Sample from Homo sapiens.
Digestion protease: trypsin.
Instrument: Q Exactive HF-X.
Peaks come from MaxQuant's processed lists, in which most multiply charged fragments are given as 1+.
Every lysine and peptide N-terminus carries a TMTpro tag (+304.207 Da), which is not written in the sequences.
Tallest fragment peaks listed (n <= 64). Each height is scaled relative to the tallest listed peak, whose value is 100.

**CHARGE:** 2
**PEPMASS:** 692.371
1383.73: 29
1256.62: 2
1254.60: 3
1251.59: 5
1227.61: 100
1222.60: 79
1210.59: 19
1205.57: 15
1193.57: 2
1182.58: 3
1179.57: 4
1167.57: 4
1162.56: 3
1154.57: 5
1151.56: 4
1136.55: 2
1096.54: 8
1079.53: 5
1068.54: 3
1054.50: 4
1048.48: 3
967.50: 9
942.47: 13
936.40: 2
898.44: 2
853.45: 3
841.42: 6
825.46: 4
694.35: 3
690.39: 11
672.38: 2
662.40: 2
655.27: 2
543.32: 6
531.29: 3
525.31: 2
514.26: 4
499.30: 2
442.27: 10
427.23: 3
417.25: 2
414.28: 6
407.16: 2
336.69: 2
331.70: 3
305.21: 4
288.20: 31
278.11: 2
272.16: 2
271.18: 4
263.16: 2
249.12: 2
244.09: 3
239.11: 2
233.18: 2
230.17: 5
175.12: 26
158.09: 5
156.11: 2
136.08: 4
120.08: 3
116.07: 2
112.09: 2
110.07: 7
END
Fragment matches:
175.12 → y1 +R
288.20 → y2 +L
417.25 → y3 +E
531.29 → y4 +N
694.35 → y5 +Y
841.42 → y6 +F
942.47 → y7 +T
442.27 → b1 +H
543.32 → b2 +T
690.39 → b3 +F
853.45 → b4 +Y
427.23 → b4²⁺
967.50 → b5 +N
1096.54 → b6 +E
158.09 → y1-NH3
271.18 → y2-NH3
514.26 → y4-NH3
525.31 → b2-H2O
672.38 → b3-H2O
414.28 → a1
662.40 → a3
825.46 → a4
1068.54 → a6
1383.73 → prec
407.16 → internal-YNE
110.07 → immonium H
112.09 → immonium R-NH3
120.08 → immonium F
136.08 → immonium Y
305.21 → tag ion
Interpretation: HTFYNELR 0.99
Mods: only the fixed ones
Molecular formula: C57[13C]7H95N15[15N]2O17
Bonds covered: 7 of 7
Neutral mass: 1382.727 Da